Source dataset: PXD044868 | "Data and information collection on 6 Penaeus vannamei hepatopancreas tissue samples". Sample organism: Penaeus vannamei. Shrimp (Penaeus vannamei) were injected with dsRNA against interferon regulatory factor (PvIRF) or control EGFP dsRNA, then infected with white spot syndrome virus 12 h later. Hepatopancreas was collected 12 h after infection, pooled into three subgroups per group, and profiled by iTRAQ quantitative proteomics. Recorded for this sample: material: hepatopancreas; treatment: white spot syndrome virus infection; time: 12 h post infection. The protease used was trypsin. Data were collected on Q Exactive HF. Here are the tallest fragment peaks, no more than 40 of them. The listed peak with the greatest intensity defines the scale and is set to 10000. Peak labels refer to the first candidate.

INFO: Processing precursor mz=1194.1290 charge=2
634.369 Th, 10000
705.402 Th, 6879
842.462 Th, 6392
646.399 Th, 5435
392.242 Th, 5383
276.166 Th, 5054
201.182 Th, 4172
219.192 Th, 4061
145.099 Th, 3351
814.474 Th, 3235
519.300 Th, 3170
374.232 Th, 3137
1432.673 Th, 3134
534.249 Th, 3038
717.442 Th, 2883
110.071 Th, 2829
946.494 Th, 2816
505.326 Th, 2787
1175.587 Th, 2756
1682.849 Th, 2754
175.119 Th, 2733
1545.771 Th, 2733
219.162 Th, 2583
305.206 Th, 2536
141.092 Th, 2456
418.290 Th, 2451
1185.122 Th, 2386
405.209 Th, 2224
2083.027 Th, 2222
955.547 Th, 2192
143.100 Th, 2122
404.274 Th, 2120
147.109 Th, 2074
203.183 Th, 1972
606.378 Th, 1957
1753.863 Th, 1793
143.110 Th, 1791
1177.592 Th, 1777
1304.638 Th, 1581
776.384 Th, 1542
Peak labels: 175.119 -> y1+ +R, 276.166 -> y2+ +T, 405.209 -> y3+ +E, 534.249 -> y4+ +E, 776.384 -> y6+ +LE, 946.494 -> y8+ +GL, 1175.587 -> y10+ +TQ, 1304.638 -> y11+ +E, 1432.673 -> y12+ +Q, 1545.771 -> y13+ +L, 1682.849 -> y14+ +H, 1753.863 -> y15+ +A, 392.242 -> b1+ +(itraq8)-S, 505.326 -> b2+ +L, 634.369 -> b3+ +E, 705.402 -> b4+ +A, 842.462 -> b5+ +H, 955.547 -> b6+ +L, 606.378 -> a3+, 814.474 -> a5+, 1185.122 -> precursor-H2O++, 110.071 -> imm H
Rank 1: (itraq8)-SLEAHLQETQGLLEEETR - firm
Modifications: an iTRAQ 8-plex tag on the N-terminus | Monoisotopic mass: 2386.2283 Da | Precursor mass error: +6.3 ppm | Cleavages seen: 14 of 17 | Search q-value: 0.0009 | Organism: Penaeus vannamei | Residues the ladder does not order: T9-Q10, G11-L12, L13-E14